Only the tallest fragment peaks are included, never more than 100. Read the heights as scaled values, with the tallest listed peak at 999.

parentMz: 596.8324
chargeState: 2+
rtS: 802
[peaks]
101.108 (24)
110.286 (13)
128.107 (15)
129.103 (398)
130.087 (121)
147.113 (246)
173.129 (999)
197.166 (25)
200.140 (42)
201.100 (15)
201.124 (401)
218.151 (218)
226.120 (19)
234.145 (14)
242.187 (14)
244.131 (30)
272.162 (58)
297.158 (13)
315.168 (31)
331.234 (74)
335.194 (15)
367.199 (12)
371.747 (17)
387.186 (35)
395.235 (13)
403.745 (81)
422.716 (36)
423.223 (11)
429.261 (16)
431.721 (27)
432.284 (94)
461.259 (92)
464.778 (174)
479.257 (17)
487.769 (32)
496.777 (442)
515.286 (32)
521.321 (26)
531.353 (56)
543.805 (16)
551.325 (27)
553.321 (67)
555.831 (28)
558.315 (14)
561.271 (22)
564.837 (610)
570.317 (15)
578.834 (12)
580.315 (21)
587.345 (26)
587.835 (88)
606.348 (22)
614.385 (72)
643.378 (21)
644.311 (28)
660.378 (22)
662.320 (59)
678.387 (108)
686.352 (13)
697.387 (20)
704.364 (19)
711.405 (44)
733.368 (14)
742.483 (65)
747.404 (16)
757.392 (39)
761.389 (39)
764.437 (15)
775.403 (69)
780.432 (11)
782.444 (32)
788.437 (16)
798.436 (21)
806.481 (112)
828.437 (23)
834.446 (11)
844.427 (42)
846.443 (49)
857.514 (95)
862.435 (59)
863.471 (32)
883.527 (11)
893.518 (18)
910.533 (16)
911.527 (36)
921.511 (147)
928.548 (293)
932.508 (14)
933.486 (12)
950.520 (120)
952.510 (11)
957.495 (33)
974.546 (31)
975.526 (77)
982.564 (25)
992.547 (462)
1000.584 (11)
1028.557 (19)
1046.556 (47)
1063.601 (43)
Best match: SIADKM(+15.99)VTLAK
Assignment confidence: high, 90%
PTMs: oxidation on M6
Calculated monoisotopic mass: 1191.6533 Da
Precursor error: -2.6 ppm
Share of listed intensity explained: 86%
Precursor neutral mass: 1191.650 Da
Peak assignments: 101.108 [imm. K] | 129.103 [y1-H2O] | 130.087 [y1-NH3] | 147.113 [y1] | 173.129 [a2] | 200.140 [y2-H2O] | 201.124 [b2] | 218.151 [y2] | 244.131 [int. DK] | 272.162 [b3] | 315.168 [int. ADK] | 331.234 [y3] | 371.747 [y7-CH4SO++] | 387.186 [b4] | 395.235 [y7-NH3++] | 403.745 [y7++] | 422.716 [b8-H2O++] | 429.261 [y8-CH4SO++] | 431.721 [b8++] | 432.284 [y4] | 461.259 [y8++] | 464.778 [y9-CH4SO++] | 479.257 [b9-H2O++] | 487.769 [y9-H2O++] | 496.777 [y9++] | 515.286 [b5] | 521.321 [y10-CH4SO++] | 531.353 [y5] | 553.321 [y10++] | 564.837 [precursor-CH4SO++] | 587.835 [precursor-H2O++] | 614.385 [y6-CH4SO] | 644.311 [b6-H2O] | 660.378 [y6-H2O] | 662.320 [b6] | 678.387 [y6] | 697.387 [b7-CH4SO] | 742.483 [y7-CH4SO] | 761.389 [b7] | 798.436 [b8-CH4SO] | 806.481 [y7] | 834.446 [a8] | 844.427 [b8-H2O] | 857.514 [y8-CH4SO] | 862.435 [b8] | 911.527 [b9-CH4SO] | 921.511 [y8] | 928.548 [y9-CH4SO] | 974.546 [y9-H2O] | 975.526 [b9] | 982.564 [b10-CH4SO] | 992.547 [y9] | 1028.557 [b10-H2O] | 1046.556 [b10]

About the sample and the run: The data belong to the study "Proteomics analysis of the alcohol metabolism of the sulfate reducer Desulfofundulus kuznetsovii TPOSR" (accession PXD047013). The origin of the sample is Desulfofundulus sp. TPOSR. The proteins underwent trypsin digestion. Fragmentation by HCD; spectra measured on Orbitrap Exploris 480.